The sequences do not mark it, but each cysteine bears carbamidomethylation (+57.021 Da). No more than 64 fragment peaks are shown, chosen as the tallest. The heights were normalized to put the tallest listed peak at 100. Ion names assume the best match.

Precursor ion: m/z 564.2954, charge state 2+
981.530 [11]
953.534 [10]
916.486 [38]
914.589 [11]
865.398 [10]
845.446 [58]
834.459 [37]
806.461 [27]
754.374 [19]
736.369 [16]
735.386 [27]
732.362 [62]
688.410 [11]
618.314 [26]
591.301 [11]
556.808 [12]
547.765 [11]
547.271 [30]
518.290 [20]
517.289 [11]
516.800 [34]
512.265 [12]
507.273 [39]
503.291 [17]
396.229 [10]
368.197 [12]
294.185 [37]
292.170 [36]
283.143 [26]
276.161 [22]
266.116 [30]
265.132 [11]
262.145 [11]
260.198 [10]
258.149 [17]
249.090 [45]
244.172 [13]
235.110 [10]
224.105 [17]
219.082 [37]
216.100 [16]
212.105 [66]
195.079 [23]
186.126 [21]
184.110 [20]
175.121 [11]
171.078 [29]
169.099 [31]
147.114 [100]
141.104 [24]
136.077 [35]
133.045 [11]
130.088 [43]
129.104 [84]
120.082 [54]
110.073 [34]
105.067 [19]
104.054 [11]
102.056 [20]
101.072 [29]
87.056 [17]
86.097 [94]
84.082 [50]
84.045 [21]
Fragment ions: E-H2O immonium 84.045 | K-NH3 immonium 84.082 | L/I immonium 86.097 | a1 87.056 | E immonium 102.056 | y1-H2O 129.104 | y1-NH3 130.088 | int. PA-CO 141.104 | y1 147.114 | int. PA 169.099 | a2 184.110 | b2-NH3 195.079 | b2 212.105 | y2-H2O 258.149 | b3-H2O 265.132 | b3-NH3 266.116 | y2 276.161 | b3 283.143 | b4 396.229 | y4 503.291 | y9++ 507.273 | y5 618.314 | y6 732.362 | y7 845.446 | y8 916.486
Sequence: NPALNDNLEK
How sure: near certain, 99%
Molecular formula: C47H78N14O18
Calculated monoisotopic mass: 1126.5619 Da
Precursor mass error: +12.8 ppm
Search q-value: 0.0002
Taxon: Homo sapiens
Neutral mass: 1126.576 Da
Specificity: one end was not made by the enzyme

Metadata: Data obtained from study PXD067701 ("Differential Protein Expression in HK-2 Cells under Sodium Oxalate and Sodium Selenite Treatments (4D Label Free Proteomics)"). This one is from Homo sapiens. Enzyme used for proteolysis: trypsin. The spectra come from Q Exactive, and fragmentation was by HCD.